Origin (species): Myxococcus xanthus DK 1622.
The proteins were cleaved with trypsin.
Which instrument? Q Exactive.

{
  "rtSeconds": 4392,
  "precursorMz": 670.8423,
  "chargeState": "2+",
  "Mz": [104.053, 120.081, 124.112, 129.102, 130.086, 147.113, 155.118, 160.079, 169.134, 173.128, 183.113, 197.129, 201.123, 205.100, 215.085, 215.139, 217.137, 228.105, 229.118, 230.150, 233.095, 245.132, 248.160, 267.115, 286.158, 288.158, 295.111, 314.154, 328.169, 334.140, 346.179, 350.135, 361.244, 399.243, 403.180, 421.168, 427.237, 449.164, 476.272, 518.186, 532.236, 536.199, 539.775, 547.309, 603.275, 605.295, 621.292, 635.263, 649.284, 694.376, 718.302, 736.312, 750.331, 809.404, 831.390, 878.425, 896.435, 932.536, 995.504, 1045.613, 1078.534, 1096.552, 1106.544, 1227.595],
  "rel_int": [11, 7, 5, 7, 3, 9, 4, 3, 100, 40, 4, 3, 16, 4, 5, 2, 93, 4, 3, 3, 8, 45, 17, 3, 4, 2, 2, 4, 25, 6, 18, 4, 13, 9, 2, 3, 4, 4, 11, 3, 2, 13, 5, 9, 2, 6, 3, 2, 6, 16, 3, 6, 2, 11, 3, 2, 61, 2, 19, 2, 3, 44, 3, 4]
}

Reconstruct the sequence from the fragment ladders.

Neutral precursor mass: 1339.670 Da, from m/z 670.8423 at charge 2+.

y ladder, read from the C-terminal end, beginning with water plus a proton (19.018):
y1 147.113: +128.095 = K
y2 248.160: +101.047 = T
y3 361.244: +113.084 = L/I
y4 476.272: +115.028 = D
y5 547.309: +71.037 = A
y6 694.376: +147.067 = F
y7 809.404: +115.028 = D
y8 896.435: +87.031 = S
y9 995.504: +99.069 = V
y10 1096.552: +101.048 = T
y11 1227.595: +131.043 = M
Remaining mass between the last y ion and MH+: 113.08 = L/I

In the b series, reading runs from the N-terminus and begins at a proton (1.007):
b2 245.132: +244.125 = maybe F + P, or L/I + M; order not shown
b3 346.179: +101.047 = T

The assignment is LMTVSDFADITK, and calculation gives its mass as 1339.669 Da. These steps cannot tell L from I.

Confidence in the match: 0.99
Labelled peaks: 104.053: Imm-M, 120.081: Imm-F, 129.102: y1-H2O+, 130.086: y1-NH3+, 147.113: y1+, 173.128: internal TV-CO, 183.113: internal TV-H2O, 197.129: internal IT-H2O, 201.123: internal TV, 205.100: internal MT-CO, 215.085: internal MT-H2O, 215.139: internal IT, 217.137: a2+, 229.118: internal DI, 230.150: y2-H2O+, 233.095: internal MT, 245.132: b2+, 248.160: y2+, 288.158: internal TVS, 328.169: b3-H2O+, 334.140: internal DFA, 346.179: b3+, 350.135: internal SDF, 361.244: y3+, 403.180: internal TVSD, 427.237: b4-H2O+, 449.164: internal DFAD, 476.272: y4+, 539.775: y10-H2O++, 547.309: y5+, 605.295: y11-H2O++, 694.376: y6+, 809.404: y7+, 878.425: y8-H2O+, 896.435: y8+, 995.504: y9+, 1078.534: y10-H2O+, 1096.552: y10+, 1227.595: y11+